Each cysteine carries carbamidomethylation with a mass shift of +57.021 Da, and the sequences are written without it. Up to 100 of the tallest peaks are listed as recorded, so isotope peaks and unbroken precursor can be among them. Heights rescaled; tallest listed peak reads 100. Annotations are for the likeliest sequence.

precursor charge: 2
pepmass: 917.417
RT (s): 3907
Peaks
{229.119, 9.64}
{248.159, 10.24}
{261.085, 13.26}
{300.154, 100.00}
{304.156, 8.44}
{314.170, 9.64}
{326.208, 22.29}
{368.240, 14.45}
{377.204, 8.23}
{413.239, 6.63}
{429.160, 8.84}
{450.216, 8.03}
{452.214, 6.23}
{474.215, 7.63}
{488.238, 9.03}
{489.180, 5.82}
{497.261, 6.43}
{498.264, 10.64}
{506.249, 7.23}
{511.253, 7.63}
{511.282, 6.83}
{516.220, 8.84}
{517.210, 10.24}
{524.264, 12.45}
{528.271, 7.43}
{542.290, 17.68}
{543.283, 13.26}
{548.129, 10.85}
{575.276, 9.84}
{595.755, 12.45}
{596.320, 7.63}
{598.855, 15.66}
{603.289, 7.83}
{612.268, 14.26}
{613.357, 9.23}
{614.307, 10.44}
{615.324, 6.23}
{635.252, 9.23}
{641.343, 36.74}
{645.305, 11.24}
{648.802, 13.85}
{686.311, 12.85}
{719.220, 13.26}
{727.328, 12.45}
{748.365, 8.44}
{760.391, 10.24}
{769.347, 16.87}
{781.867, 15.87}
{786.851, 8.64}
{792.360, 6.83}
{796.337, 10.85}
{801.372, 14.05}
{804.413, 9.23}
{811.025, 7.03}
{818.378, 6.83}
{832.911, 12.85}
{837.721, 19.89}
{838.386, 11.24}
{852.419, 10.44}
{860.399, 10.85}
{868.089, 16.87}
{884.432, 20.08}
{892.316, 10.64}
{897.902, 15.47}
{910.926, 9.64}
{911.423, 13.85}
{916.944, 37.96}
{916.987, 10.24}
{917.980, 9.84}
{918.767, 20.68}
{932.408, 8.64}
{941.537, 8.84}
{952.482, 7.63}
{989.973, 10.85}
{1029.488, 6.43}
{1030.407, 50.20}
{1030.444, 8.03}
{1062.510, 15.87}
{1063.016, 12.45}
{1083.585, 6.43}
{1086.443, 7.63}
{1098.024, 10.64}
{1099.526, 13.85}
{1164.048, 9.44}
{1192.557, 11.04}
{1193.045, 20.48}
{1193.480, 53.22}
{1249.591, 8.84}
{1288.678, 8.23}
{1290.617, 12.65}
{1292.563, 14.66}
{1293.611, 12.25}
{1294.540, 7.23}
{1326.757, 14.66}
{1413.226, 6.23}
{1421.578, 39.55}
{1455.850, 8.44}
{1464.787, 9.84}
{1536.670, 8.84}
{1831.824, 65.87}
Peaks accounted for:
- 248.159: y2+ +TK
- 377.204: y3+ +E
- 506.249: y4+ +E
- 1030.407: y8+
- 1193.480: y9+ +Y
- 1292.563: y10+ +V
- 1421.578: y11+ +E
- 229.119: b2+ +DL
- 300.154: b3+ +A
- 413.239: b4+ +L
- 542.290: b5+ +E
- 641.343: b6+ +V
- 804.413: b7+ +Y
- 488.238: y4-H2O+
- 575.276: y5-H2O+
- 524.264: b5-H2O+
- 613.357: a6+
- 314.170: int(ALE)
Matches:
1. DLALEVYNYCSEETK [99%]
PTMs: only the fixed ones
Molecular formula: C79H120N18O30S
Cleavages seen: 9 of 14
From protein: Heptosyltransferase-2 (SAMN05444388_105265, A0A1M5P7M6)
Location: 225-239
Taxon: Flavobacterium johnsoniae
Measured neutral mass: 1832.819 Da
Residues whose order the peaks leave open: D1-L2, N8-S11, T14-K15

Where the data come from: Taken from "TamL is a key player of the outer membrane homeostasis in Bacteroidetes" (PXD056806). The sample is from Flavobacterium johnsoniae. Experimental condition: medium: CYE medium. Peptides were produced with trypsin as the protease. Mass spectrometer used: timsTOF Pro.